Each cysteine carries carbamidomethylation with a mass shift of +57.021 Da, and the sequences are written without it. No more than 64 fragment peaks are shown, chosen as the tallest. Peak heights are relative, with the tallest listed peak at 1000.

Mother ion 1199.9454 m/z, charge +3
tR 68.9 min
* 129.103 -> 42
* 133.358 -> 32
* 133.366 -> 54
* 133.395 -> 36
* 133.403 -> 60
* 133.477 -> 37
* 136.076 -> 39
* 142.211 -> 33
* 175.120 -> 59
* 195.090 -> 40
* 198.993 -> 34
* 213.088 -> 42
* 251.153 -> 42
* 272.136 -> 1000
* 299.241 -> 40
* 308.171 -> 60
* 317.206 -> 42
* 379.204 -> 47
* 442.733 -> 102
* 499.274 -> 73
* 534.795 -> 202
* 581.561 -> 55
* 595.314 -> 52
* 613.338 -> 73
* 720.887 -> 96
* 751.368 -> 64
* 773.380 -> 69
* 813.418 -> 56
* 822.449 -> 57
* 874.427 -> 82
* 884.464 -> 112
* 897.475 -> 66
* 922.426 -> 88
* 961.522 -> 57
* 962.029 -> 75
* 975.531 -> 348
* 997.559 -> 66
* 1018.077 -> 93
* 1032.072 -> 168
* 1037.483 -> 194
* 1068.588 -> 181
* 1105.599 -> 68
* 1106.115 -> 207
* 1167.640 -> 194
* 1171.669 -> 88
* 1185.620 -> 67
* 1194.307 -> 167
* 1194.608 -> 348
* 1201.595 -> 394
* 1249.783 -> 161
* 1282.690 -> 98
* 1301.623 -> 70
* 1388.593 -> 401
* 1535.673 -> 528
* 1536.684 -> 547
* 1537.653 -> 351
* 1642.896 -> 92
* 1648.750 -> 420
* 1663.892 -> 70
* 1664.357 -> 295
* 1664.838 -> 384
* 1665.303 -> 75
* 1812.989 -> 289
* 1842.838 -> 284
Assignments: 272.136: b(2), 1536.684: y(14) 13C, 1535.673: y(14), 1648.750: y(15), 1388.593: y(13), 975.531: b(20)++, 1812.989: b(19), 1842.838: y(17), 534.795: b(11)++, 1037.483: y(10), 1167.640: b(12), 1068.588: b(11), 1032.072: b(21)++, 884.464: b(9), 442.733: b(9)++, 720.887: b(15)-H2O++, 1642.896: b(17), 874.427: y(9), 499.274: b(10)++, 773.380: y(8), 1105.599: b(22)++, 997.559: b(10), 308.171: int LGH, 175.120: y(1), 813.418: b(8), 195.090: int GH, 136.076: immonium Y
Suggested sequence: RN(deam)GQLGSVALAVGFSLALGHLFGMYYTGAGMNPAR
Conf.: moderate, 80%
Neutral mass: 3596.814 Da

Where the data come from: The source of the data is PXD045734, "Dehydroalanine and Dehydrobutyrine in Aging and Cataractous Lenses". Source species: Homo sapiens. The sample: material: lens fiber cells; extract: urea-insoluble fraction; lens region: outer nucleus. Enzyme: trypsin. The mass spectrometer used was Q Exactive, with HCD as the fragmentation method.